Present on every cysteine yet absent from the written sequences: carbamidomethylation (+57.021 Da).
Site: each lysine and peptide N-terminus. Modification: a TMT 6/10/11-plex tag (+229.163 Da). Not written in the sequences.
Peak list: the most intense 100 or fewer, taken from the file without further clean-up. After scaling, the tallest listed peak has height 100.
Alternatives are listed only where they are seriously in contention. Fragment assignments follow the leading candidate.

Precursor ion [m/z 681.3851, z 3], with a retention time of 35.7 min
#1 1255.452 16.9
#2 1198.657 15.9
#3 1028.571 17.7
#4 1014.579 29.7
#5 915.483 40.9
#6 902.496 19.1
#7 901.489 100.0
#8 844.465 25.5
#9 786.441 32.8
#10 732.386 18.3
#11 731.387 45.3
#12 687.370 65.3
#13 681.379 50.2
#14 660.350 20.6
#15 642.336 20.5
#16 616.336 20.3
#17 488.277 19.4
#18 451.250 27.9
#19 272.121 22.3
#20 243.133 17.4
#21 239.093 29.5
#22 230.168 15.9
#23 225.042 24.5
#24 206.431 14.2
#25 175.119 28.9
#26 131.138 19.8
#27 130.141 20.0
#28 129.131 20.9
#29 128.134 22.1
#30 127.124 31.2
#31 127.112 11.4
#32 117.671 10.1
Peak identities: 175.119 y1 +R; 488.277 y4 +ALE; 616.336 y5 +Q; 687.370 y6 +A; 786.441 y7 +V; 915.483 y8 +E; 1028.571 y9 +L; 1198.657 y11 +GL; 660.350 b4; 731.387 b5 +A; 844.465 b6 +L; 901.489 b7 +G; 1014.579 b8 +L; 642.336 b4-H2O; 681.379 precursor^3; 243.133 internal-LE; 230.168 cleaved tag; 127.124 reporter; 128.134 reporter; 129.131 reporter; 130.141 reporter; 131.138 reporter; 732.386 b5 13C; 902.496 b7 13C
Assignment: NNTTALGLLEVAQALER (0.99)
Formula: C85[13C]4H153N24[15N]O29; Monoisotopic mass: 2041.1371 Da; Explained intensity: 82%; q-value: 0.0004; Organism: Gallus gallus

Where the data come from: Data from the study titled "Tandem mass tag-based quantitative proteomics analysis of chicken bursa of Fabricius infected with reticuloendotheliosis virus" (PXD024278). Taxonomy: Gallus gallus. Sample details: strain: specific-pathogen-free chicken; material: bursa of Fabricius; fraction: 5. The sample was digested using trypsin. MS/MS on Q Exactive Plus, fragmentation by HCD.